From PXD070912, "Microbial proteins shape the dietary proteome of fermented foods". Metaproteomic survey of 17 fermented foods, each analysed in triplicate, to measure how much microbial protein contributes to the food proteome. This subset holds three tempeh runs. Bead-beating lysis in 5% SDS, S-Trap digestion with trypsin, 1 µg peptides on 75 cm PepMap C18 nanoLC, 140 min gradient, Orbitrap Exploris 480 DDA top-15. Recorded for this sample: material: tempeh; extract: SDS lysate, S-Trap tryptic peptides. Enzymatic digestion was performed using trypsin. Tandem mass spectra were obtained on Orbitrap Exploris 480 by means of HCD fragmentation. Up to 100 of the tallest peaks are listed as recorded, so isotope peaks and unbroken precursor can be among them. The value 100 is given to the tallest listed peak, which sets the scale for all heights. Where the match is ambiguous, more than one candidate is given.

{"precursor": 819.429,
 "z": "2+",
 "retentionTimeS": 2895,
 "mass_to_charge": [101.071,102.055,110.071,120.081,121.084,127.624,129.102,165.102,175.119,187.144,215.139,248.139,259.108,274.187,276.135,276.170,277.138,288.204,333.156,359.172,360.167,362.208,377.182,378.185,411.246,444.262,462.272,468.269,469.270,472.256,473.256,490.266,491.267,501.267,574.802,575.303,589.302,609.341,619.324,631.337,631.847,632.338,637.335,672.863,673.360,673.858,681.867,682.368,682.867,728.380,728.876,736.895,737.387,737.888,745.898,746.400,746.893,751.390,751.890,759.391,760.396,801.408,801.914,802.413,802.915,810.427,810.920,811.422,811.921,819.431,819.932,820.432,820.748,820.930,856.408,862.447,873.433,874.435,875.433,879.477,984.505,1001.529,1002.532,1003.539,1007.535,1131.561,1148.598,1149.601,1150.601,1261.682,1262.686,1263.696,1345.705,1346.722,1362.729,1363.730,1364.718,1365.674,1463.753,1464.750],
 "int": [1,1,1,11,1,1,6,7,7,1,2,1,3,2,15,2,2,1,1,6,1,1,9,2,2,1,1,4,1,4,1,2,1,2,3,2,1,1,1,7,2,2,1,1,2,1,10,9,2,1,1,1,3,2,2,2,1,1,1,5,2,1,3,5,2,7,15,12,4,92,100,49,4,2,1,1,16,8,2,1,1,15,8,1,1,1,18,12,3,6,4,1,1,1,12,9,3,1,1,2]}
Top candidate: FQTLFKNQYGHVR
How sure: confident
Next best: nothing close
Modified residues: none
Intensity explained: 92%
Backbone bonds with an ion: 12 of 12
Precursor neutral mass: 1636.843 Da
Fragment annotation: precursor^2 iso1 = 819.932 | precursor^2 = 819.431 | precursor^2 iso2 = 820.432 | y9 = 1148.598 | y7 = 873.433 | precursor-17^2 = 810.920 | b2 = 276.135 | y8 = 1001.529 | y11 = 1362.729 | precursor-17^2 iso1 = 811.422 | y9 iso1 = 1149.601 | imm. F = 120.081 | y11^2 = 681.867 | y11 iso1 = 1363.730 | y11^2 iso1 = 682.368 | b3 = 377.182 | y8 iso1 = 1002.532 | y7 iso1 = 874.435 | y5 = 631.337 | precursor-18^2 = 810.427 | y1 = 175.119 | b3-18 = 359.172 | y10 = 1261.682 | y6 = 759.391 | y10 iso1 = 1262.686 | b4-18 = 472.256 | y4 = 468.269 | precursor-17^2 iso2 = 811.921 | y9^2 = 574.802 | b2-17 = 259.108 | y12-17^2 = 737.387 | y9 iso2 = 1150.601 | y11^2 iso2 = 682.867 | b4 = 490.266 | y12-17^2 iso1 = 737.888 | y12^2 = 745.898 | y5 iso1 = 632.338 | b3 iso1 = 378.185 | y12^2 iso1 = 746.400 | y11-17^2 = 673.360 | b2 iso1 = 277.138 | y9^2 iso1 = 575.303 | y6 iso1 = 760.396 | y2 = 274.187 | int. FK = 276.170 | b12 iso1 = 1464.750 | int. TL = 215.139 | y8^2 = 501.267 | y3 = 411.246 | precursor^2 iso3 = 820.930 | y7 iso2 = 875.433 | y11-18^2 = 672.863 | b12 = 1463.753 | y12-18^2 = 736.895 | y8 iso2 = 1003.539 | a2 = 248.139 | b4-18 iso1 = 473.256 | y7-17 = 856.408 | a4 = 462.272 | y9-17 = 1131.561 | b5 = 637.335 | int. TL-28 = 187.144 | b8 = 1007.535 | b7 = 879.477 | y11-17 = 1345.705 | int. TLF = 362.208 | imm. H = 110.071 | a5 = 609.341 | y8-17 = 984.505 | y10 iso2 = 1263.696 | imm. Q = 101.071 | b5-18 = 619.324 | y11-17^2 iso1 = 673.858 | y4 iso1 = 469.270 | b7-17 = 862.447 | b4 iso1 = 491.267 | imm. F iso1 = 121.084